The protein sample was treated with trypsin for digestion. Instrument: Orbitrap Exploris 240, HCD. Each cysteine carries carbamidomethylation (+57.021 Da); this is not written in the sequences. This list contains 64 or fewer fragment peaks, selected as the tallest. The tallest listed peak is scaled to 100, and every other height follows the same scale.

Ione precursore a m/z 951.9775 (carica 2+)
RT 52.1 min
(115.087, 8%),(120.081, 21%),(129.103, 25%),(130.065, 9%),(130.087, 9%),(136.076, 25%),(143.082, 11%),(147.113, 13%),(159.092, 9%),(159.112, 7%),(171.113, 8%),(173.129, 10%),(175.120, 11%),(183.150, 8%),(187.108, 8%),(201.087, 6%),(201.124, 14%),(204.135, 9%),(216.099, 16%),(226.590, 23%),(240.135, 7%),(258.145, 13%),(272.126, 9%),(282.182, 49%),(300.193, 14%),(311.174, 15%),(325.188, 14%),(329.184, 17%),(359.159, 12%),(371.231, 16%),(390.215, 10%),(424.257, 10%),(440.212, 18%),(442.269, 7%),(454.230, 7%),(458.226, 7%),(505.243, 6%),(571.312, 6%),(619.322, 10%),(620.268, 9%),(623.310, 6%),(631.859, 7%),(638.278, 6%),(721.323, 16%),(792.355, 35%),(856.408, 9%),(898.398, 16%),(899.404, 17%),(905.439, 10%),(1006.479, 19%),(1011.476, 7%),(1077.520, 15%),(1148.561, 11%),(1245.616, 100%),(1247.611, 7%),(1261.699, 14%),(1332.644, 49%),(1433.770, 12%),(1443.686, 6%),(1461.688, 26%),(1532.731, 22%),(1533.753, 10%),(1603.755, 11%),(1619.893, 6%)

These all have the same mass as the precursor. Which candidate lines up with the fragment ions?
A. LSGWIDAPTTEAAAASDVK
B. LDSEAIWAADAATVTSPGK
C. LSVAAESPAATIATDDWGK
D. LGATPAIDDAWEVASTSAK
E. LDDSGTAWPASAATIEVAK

C - LSVAAESPAATIATDDWGK. Matched ions (b and y): 3 for A, 2 for B, 22 for C, 2 for D and 1 for E.

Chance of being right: 99%
Assigned peaks: 147.113 y1; 204.135 y2; 390.215 y3; 505.243 y4; 620.268 y5; 721.323 y6; 792.355 y7; 905.439 y8; 1006.479 y9; 1077.520 y10; 1148.561 y11; 1245.616 y12; 623.310 y12++; 1332.644 y13; 1461.688 y14; 1532.731 y15; 1603.755 y16; 201.124 b2; 300.193 b3; 371.231 b4; 442.269 b5; 571.312 b6; 129.103 y1-H2O; 130.087 y1-NH3; 187.108 y2-NH3; 1443.686 y14-H2O; 282.182 b3-H2O; 424.257 b5-H2O; 173.129 a2; 115.087 internal-AA-CO; 143.082 internal-AA; 171.113 internal-VA; 201.087 internal-AE; 240.135 internal-PAA; 258.145 internal-SVA; 272.126 internal-AAE; 329.184 internal-SVAA; 359.159 internal-AAES; 159.092 imm. W